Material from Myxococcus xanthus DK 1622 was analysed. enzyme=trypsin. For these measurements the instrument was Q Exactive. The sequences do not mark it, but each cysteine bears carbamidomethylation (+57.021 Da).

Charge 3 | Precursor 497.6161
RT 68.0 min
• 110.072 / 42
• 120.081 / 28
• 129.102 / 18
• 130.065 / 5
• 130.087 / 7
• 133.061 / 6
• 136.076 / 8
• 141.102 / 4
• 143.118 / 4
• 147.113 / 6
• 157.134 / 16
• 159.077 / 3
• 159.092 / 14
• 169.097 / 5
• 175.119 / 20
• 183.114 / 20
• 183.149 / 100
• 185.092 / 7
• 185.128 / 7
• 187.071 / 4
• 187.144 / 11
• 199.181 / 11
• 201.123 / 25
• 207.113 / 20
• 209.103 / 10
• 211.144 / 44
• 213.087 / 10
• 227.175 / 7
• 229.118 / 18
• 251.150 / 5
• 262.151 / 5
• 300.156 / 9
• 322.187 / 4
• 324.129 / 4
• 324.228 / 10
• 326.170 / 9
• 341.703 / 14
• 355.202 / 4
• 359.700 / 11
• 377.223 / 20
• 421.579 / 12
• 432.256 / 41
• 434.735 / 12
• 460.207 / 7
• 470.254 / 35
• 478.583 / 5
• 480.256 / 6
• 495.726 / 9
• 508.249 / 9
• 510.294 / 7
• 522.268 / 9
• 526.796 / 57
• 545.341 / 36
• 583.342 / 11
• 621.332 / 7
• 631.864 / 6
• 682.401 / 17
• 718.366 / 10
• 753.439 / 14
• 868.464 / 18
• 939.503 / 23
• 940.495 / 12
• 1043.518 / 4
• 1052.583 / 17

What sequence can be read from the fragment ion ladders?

The uncharged mass of the precursor at m/z 497.6161 (3+) is 1489.826 Da.

In the y series, reading runs from the C-terminus and begins at water plus a proton (19.018):
y1 175.119: +156.101 = R
y2 262.151: +87.032 = S
y4 432.256: +170.105 = perhaps A + V, or G + L/I (order unknown)
y5 545.341: +113.085 = L/I
y6 682.401: +137.060 = H
y7 753.439: +71.038 = A
y8 868.464: +115.025 = D
y9 939.503: +71.039 = A
y10 1052.583: +113.080 = L/I
What is left from the last y ion to MH+: 438.25 = a gap that this step does not resolve

Start at 1.007 (a proton) and follow the b series from the N-terminus:
b2 229.118: +228.111 = perhaps D + L/I, or E + V, or M + P (order unknown)
b3 326.170: +97.052 = P

b 326.170 plus y 1052.583 differs from the neutral mass plus two protons by 113.09 = L/I

Putting the steps together: <228.111>PLLADAHL<170.105>SR. This is not a full sequence. Leu and Ile weigh the same, so both are written L.

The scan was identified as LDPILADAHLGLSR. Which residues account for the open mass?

LD weighs 228.111, for the gap of 228.111.
GL weighs 170.106, for the gap of 170.105.
Its calculated mass is 1489.825 Da, and the precursor gives 1489.826.

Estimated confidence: 99%
Identified fragments: y1 at 175.12, y2 at 262.15, y4 at 432.26, y5 at 545.34, y6 at 682.40, y6^2 at 341.70, y7 at 753.44, y7^2 at 377.22, y8 at 868.46, y8^2 at 434.74, y9 at 939.50, y9^2 at 470.25, y10 at 1052.58, y10^2 at 526.80, y11^2 at 583.34, y12^2 at 631.86, y12^3 at 421.58, b2 at 229.12, b3 at 326.17, a2 at 201.12, LA-CO internal at 157.13, AD-CO internal at 159.08, PI-CO internal at 183.15, DP-CO internal at 185.09, LA internal at 185.13, AD internal at 187.07, IL-CO internal at 199.18, AH internal at 209.10, PI internal at 211.14, DP internal at 213.09, IL internal at 227.18, HL internal at 251.15, LAD internal at 300.16, AHL internal at 322.19, DAH internal at 324.13, PIL internal at 324.23, PILAD internal at 510.29, H immonium at 110.07